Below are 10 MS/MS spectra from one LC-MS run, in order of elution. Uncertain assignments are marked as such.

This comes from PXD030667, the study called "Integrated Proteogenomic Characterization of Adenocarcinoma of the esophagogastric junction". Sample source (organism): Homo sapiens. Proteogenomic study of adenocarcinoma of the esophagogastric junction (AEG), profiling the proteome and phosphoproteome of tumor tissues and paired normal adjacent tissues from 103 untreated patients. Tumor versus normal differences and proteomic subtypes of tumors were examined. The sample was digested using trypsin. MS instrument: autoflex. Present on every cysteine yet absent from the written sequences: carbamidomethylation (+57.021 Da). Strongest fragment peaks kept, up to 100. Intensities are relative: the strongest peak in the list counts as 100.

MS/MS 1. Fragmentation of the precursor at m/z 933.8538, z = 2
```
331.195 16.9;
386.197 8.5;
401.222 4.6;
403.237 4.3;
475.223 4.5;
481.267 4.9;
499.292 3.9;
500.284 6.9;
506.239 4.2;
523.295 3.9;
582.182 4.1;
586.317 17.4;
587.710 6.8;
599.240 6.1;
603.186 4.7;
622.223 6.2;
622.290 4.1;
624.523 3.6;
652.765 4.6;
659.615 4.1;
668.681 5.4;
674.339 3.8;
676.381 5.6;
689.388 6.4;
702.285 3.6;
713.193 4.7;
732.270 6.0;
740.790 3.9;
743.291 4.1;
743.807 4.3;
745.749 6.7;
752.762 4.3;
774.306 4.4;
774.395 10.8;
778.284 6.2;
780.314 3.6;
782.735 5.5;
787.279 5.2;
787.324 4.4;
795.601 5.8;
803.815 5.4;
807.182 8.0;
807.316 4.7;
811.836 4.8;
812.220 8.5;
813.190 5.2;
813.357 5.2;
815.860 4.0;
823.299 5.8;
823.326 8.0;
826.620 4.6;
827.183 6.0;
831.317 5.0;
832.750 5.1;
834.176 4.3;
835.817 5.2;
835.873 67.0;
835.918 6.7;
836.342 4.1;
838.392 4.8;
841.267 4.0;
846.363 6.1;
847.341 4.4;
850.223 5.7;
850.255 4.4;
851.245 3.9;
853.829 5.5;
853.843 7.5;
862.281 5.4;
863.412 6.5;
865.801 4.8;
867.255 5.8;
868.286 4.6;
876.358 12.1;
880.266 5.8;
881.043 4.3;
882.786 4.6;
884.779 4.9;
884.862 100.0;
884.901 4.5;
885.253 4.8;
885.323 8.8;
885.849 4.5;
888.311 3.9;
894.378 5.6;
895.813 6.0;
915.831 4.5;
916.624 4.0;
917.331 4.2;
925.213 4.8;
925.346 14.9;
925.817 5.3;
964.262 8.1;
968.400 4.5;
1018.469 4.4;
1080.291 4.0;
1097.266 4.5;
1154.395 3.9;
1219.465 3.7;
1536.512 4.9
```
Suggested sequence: GKAES[Phospho]S[Phospho]EDETSSPAPSK
P(correct): 0.99
Mods: phosphorylation on S5 and phosphorylation on S6
Peak labels:
y3 331.20
b4 386.20
y5-H2O 481.27
y5 499.29
y6 586.32
b6-H3PO4 622.22
y8 774.40
precursor-H3PO4++ 884.86
precursor-NH3++ 925.35
b8 964.26
y10 1018.47
b14 1536.51

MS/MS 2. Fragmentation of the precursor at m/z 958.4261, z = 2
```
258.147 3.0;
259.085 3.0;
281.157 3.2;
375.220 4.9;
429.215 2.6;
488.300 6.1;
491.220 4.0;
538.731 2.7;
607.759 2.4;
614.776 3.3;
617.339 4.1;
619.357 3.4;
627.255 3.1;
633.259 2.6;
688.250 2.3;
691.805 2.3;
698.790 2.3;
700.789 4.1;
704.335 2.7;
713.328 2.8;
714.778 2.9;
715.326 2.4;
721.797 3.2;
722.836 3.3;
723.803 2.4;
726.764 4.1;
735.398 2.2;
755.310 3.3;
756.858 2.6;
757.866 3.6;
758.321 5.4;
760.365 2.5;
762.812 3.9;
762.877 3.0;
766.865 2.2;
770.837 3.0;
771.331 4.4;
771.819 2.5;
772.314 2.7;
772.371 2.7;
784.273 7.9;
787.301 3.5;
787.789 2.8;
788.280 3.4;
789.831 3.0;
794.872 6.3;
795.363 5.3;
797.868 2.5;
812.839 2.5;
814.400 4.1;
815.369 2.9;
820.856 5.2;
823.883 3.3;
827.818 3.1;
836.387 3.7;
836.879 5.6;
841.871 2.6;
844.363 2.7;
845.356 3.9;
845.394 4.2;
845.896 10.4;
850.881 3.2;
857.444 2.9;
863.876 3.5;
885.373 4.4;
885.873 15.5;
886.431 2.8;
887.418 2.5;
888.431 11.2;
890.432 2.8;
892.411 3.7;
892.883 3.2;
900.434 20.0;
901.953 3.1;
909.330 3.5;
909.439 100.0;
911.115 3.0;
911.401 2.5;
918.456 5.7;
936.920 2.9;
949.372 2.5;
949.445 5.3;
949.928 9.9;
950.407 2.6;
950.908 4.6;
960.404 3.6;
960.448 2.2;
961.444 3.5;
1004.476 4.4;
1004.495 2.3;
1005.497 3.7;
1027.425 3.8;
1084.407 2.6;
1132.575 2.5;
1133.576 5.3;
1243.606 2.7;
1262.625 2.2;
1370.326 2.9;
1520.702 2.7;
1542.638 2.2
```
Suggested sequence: KTS[Phospho]EEEKNGSEELVEK
P(correct): 0.90
Runners-up: KT[Phospho]SEEEKNGSEELVEK (0.10)
The fragments leave the site open.
Mods: phosphorylation on S3
Peak labels for the first candidate:
y2-H2O 258.15
y3 375.22
y4 488.30
y5 617.34
b12++ 714.78
y13++ 760.37
b13-NH3++ 762.81
b13++ 771.33
b6 784.27
y14-H3PO4++ 794.87
b7-H3PO4 814.40
b14++ 820.86
b15-H3PO4++ 836.39
y15-H3PO4++ 845.39
b15++ 885.37
y15-NH3++ 885.87
y8 890.43
precursor-H3PO4++ 909.44
precursor-NH3++ 949.93
y9 1004.50
y10 1132.58
y11-H2O 1243.61

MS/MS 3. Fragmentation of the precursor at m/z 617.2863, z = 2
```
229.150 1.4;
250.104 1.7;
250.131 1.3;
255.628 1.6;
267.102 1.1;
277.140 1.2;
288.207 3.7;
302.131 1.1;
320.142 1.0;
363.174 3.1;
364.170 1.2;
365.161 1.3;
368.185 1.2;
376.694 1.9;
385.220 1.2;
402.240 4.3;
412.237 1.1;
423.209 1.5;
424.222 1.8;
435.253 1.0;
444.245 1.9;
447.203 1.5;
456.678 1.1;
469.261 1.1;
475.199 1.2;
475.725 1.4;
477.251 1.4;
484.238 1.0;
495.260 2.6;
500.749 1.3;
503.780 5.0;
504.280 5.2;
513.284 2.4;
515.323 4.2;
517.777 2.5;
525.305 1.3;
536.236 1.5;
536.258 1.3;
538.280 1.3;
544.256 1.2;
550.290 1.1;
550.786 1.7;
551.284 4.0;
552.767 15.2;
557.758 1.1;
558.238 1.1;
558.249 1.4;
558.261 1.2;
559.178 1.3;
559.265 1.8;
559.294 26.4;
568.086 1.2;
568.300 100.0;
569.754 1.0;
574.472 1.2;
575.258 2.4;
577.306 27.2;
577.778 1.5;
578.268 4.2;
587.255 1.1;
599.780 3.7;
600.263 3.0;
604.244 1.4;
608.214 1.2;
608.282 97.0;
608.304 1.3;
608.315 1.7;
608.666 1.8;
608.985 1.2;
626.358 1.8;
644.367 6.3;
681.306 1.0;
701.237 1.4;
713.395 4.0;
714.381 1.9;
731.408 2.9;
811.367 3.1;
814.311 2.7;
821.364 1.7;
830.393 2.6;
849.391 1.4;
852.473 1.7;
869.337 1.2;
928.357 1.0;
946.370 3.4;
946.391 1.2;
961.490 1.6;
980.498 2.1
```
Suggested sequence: EHRS[Phospho]ELNLR
P(correct): 0.99
Mods: phosphorylation on S4
Peak labels:
y2 288.21
y3-NH3 385.22
y3 402.24
b3 423.21
y7-H3PO4++ 435.25
y7-NH3++ 475.73
y7++ 484.24
y8-H3PO4++ 503.78
y8-H3PO4++ M+1 504.28
y4 515.32
y8-NH3++ 544.26
y8++ 552.77
precursor-H3PO4++ 568.30
precursor-H2O++ 608.28
y5-H2O 626.36
y5 644.37
b5-H2O 701.24
y6-H3PO4 713.40
y6 811.37
b6-H2O 814.31
b7-H2O 928.36
b7 946.37
b8-H3PO4 961.49

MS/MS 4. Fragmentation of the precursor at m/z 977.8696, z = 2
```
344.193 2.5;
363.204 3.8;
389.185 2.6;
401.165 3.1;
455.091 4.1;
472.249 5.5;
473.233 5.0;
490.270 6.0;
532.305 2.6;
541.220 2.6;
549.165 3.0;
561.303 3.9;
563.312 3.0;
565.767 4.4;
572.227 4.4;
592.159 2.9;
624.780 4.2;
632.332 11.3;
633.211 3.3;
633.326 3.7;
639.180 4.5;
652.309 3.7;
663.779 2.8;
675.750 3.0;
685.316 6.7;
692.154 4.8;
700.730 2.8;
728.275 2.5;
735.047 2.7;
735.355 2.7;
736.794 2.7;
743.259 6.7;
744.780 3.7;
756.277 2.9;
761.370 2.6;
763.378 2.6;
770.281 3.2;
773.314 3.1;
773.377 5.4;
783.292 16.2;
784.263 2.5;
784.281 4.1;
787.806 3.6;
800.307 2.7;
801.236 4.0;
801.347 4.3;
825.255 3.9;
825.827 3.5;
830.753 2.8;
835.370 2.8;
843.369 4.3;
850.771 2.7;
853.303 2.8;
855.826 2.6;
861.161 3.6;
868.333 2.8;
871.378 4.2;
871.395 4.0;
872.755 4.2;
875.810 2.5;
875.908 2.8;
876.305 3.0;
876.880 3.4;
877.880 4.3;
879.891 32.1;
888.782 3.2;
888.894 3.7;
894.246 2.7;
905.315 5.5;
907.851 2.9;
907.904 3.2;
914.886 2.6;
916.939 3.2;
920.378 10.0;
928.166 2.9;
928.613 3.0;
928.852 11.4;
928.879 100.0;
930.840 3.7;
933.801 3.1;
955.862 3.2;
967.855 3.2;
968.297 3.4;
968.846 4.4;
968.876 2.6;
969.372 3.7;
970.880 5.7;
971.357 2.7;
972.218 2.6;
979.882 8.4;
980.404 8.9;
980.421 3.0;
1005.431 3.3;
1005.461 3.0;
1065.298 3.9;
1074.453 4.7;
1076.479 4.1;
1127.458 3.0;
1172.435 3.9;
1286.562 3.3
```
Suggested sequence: SKGDS[Phospho]DIS[Phospho]DEEAAQQSK
P(correct): 0.75
Runners-up: S[Phospho]KGDSDIS[Phospho]DEEAAQQSK (0.20)
The fragments leave the site open.
Peak labels for the first candidate:
y3-H2O 344.19
internal EEAA 401.17
y4-H2O 472.25
y4-NH3 473.23
y4 490.27
y5 561.30
b6-H3PO4 572.23
y6 632.33
b7-H3PO4 685.32
y7 761.37
b7 783.29
y13++ 784.28
b16-H3PO4++ 855.83
precursor-H3PO4++ 928.88
precursor-H2O++ 968.88
precursor-NH3++ 969.37
y9 1005.46
b9 1065.30
y10-H3PO4 1074.45
y10 1172.44

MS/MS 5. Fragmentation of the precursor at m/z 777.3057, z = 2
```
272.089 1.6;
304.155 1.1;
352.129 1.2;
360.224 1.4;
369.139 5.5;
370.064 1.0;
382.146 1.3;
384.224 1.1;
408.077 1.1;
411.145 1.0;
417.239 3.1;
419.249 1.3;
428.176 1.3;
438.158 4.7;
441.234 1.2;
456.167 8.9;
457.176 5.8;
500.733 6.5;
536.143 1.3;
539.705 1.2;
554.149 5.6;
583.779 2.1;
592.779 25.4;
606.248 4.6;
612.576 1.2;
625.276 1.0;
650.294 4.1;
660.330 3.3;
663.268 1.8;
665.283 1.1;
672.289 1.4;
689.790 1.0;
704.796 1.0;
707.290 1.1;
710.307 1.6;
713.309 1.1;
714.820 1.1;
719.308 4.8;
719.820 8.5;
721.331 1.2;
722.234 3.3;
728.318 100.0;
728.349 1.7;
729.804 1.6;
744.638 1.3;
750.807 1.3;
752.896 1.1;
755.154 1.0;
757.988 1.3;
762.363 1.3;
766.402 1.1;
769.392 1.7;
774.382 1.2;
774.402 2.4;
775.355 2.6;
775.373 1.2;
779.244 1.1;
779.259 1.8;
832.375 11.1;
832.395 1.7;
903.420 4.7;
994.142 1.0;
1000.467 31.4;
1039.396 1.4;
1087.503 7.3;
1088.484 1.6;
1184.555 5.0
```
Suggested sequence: SS[Phospho]DPSPAGDNEIER
P(correct): 0.50
Runners-up: S[Phospho]SDPSPAGDNEIER (0.45)
The fragments leave the site open.
Peak labels for the first candidate:
b3-H3PO4 272.09
b4-H3PO4 369.14
b3 370.06
y3 417.24
b5-H3PO4 456.17
y9++ 500.73
b5-H2O 536.14
b5 554.15
y11-H2O++ 583.78
y11++ 592.78
y12++ 650.29
y5 660.33
b7 722.23
precursor-H3PO4++ 728.32
y6 775.36
b8 779.26
y7 832.38
y8 903.42
y9 1000.47
b11-H3PO4 1039.40
y10 1087.50
y11 1184.56

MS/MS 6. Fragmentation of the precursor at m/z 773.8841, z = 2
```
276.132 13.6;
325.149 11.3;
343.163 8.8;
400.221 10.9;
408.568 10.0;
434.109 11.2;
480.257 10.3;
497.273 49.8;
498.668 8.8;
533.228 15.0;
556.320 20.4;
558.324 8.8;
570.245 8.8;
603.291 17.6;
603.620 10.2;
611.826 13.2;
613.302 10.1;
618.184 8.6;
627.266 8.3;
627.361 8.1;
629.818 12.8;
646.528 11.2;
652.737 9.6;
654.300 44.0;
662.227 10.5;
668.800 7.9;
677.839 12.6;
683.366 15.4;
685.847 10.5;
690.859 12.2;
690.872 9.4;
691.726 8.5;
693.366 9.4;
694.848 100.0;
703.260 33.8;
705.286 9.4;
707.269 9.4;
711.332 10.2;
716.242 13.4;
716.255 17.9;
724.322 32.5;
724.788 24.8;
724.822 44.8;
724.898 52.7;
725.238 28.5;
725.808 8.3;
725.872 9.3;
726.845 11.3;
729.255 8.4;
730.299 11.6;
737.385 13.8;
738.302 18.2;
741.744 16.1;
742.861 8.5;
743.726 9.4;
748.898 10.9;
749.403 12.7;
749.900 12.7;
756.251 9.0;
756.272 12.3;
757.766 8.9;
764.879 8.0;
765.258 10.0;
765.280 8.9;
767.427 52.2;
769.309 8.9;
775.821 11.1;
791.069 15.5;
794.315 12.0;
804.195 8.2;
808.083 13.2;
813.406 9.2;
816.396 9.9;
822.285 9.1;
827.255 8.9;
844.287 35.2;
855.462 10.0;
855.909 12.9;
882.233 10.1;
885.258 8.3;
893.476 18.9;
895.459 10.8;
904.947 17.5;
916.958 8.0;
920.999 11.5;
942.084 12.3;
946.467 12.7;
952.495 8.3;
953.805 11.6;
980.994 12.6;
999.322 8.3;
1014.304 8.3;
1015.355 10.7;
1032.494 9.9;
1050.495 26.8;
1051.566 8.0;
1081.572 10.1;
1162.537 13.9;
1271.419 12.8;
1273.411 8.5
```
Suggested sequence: ASPIQPALDPSRS[Phospho]K
P(correct): 0.50
Runners-up: ASPIQPALDPS[Phospho]RSK (0.40)
The fragments leave the site open.
Peak labels for the first candidate:
b5 497.27
y5-H3PO4 556.32
y5 654.30
y12-H2O++ 685.85
y12++ 694.85
precursor-H3PO4++ 724.90
precursor-H2O++ 764.88
y6 769.31
y8-H3PO4 855.46
b9 893.48
y9-H2O 1032.49
y9 1050.50

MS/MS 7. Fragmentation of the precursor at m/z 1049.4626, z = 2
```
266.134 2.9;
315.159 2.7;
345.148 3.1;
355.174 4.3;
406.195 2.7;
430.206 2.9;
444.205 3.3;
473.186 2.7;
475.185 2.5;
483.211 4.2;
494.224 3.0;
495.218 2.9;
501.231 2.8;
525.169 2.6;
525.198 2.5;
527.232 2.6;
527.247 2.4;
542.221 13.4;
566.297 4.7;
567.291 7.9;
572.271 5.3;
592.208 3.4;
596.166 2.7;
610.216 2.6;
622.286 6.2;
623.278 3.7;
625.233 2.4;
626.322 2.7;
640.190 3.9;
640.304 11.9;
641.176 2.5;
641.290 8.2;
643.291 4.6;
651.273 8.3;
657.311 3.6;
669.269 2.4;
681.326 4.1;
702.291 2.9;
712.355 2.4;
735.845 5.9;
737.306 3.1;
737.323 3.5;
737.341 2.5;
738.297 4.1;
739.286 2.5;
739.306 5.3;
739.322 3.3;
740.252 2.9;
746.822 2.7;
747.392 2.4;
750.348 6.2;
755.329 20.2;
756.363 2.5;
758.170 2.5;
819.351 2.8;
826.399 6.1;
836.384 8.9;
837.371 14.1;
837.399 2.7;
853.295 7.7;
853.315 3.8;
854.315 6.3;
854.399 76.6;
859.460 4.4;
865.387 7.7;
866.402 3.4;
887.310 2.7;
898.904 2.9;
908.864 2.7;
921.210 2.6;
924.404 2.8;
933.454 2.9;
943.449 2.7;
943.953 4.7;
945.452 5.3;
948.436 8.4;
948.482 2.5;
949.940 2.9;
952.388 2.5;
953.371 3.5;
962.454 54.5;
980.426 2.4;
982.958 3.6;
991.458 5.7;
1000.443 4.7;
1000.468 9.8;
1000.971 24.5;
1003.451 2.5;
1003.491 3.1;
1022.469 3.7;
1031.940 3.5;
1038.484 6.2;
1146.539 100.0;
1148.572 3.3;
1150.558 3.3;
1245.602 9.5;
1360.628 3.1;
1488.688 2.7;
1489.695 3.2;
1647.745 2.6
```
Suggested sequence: NVS[Phospho]AGTQDVPSPPSDYVER
P(correct): 0.70
Runners-up: NVSAGT[Phospho]QDVPSPPSDYVER (0.20)
The fragments leave the site open.
Peak labels for the first candidate:
internal TQDV 444.21
y4 566.30
b6-H2O 592.21
b6 610.22
b7-H3PO4 640.30
y5 681.33
y13-H2O++ 735.85
y6-H2O 750.35
b8-H3PO4 755.33
b8 853.32
b9-H3PO4 854.40
y18-H3PO4++ 943.45
y18-H3PO4++ M+1 943.95
b9 952.39
y8 962.45
precursor-H3PO4++ 1000.47
b11-H3PO4 1038.48
y10 1146.54
y11 1245.60
y12 1360.63
y13 1488.69
y13 M+1 1489.70

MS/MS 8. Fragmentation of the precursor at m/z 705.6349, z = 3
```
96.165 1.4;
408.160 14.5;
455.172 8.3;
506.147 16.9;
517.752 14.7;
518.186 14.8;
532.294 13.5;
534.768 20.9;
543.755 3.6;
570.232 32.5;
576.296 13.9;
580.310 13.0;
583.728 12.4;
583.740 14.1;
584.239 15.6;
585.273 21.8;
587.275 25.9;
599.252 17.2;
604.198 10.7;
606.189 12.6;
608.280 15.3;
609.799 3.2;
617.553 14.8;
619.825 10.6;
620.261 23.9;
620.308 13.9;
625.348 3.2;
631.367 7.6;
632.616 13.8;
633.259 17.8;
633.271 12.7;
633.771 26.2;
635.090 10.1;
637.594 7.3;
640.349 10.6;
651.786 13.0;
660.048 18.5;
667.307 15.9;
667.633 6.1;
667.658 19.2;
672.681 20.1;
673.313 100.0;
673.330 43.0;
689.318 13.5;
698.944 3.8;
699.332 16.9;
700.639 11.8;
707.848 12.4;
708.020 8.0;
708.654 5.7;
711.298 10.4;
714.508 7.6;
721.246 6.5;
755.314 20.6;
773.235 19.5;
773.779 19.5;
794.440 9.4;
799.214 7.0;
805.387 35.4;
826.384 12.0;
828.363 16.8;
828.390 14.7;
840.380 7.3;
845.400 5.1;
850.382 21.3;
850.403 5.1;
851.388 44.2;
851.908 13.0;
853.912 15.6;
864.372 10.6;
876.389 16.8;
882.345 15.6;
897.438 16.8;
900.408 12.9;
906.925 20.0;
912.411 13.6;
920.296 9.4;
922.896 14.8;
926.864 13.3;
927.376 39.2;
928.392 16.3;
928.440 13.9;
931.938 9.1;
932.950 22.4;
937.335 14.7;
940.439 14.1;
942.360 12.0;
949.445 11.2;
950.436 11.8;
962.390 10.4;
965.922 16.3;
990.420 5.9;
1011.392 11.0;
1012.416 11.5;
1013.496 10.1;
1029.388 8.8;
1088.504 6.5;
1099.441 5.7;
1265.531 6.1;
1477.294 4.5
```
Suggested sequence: HS[Phospho]SNPPLESHVGWVMDSR
P(correct): 0.65
Runners-up: HSS[Phospho]NPPLESHVGWVMDSR (0.25)
The fragments leave the site open.
Peak labels for the first candidate:
b4-H3PO4 408.16
b4 506.15
y9++ 543.76
b10++ 583.74
b10++ M+1 584.24
y10++ 587.28
b11++ 633.27
y11++ 651.79
y12-H2O++ 699.33
y14++ 805.39
y7 850.38
y15-NH3++ 853.91
b16++ 927.38
y17-H3PO4++ 940.44
b8 942.36
y8 949.45
b17-NH3++ 962.39
b9-H2O 1011.39
b9 1029.39
b11 1265.53

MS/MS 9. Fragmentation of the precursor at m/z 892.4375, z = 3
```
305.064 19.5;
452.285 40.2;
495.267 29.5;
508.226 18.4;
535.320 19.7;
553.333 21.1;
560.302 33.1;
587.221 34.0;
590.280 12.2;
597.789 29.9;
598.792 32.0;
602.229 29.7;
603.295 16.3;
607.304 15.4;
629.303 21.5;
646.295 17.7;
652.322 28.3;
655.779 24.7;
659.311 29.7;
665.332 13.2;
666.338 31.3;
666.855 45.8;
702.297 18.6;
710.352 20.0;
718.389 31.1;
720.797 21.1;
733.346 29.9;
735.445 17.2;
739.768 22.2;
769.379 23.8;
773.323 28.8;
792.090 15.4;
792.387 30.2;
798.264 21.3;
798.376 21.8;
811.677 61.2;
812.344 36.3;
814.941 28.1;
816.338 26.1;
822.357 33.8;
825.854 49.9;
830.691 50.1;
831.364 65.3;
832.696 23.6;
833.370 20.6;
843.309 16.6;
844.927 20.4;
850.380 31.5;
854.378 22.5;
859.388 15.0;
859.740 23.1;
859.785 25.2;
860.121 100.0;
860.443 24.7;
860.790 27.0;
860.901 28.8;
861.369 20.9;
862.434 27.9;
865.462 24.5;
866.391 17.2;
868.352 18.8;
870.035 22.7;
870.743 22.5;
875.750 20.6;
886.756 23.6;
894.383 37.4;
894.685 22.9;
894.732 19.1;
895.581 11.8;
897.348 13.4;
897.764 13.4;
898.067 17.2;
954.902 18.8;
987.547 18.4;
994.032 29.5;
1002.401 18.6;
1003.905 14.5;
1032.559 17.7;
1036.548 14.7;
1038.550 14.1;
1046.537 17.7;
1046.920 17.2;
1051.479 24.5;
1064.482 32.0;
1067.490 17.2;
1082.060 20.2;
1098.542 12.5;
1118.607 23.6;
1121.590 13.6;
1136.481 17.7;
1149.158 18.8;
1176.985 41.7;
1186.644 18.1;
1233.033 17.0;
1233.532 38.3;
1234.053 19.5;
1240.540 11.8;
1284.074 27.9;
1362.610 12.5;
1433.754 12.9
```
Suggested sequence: HS[Phospho]PLSSGISTPVTNVSPMHLQHIR
P(correct): 0.85
Runners-up: another sequence or form (0.15)
Mods: phosphorylation on S2
Peak labels:
b2 305.06
b5 602.23
y14++ 814.94
precursor-H3PO4+++ 859.79
y15++ 865.46
precursor-NH3+++ 886.76
y18++ 994.03
b11-H3PO4 1046.54
y9 1118.61

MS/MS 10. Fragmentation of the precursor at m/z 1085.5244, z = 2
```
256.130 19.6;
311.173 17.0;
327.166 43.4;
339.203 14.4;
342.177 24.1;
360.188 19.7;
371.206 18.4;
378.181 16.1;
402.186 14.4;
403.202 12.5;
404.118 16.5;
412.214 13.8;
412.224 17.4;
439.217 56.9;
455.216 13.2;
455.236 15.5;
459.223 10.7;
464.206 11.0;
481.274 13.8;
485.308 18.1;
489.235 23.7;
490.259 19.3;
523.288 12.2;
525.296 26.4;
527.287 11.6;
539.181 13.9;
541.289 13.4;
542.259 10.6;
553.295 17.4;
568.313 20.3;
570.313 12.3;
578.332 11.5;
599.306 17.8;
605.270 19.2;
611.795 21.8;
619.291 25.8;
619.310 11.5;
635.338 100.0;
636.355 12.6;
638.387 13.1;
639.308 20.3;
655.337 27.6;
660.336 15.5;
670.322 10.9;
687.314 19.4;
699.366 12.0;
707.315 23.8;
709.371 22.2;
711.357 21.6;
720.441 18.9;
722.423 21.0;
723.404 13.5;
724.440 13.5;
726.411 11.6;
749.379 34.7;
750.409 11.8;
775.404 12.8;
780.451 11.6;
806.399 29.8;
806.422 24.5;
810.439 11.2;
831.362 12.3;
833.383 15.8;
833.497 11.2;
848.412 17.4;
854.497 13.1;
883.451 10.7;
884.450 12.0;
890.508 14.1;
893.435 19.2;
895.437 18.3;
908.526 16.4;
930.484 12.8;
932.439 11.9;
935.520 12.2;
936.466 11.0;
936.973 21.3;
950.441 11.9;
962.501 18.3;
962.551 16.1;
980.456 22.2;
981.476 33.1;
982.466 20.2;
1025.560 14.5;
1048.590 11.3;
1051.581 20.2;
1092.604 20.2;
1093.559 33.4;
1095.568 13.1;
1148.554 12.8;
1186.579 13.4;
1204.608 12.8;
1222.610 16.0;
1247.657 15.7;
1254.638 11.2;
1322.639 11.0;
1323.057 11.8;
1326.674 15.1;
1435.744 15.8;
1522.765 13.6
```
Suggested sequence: [Acetyl]-AAAAQLS[Phospho]LTQLSSGNPVYEK
P(correct): 0.90
Runners-up: [Acetyl]-AAAAQLSLT[Phospho]QLSSGNPVYEK (0.10)
The fragments leave the site open.
Mods: acetylation on the N-terminus and phosphorylation on S7
Peak labels for the first candidate:
b3 256.13
internal NPV 311.17
b4 327.17
internal AAAQ 342.18
internal PVY 360.19
y3 439.22
internal PVYE 489.24
b6 568.31
y5 635.34
y13-H2O++ 709.37
y6 749.38
b8-H3PO4 750.41
y7 806.40
b8-NH3 831.36
y8 893.44
y9 980.46
b11-H3PO4 1092.60
y10 1093.56
y11-NH3 1204.61
y12 1322.64
y13 1435.74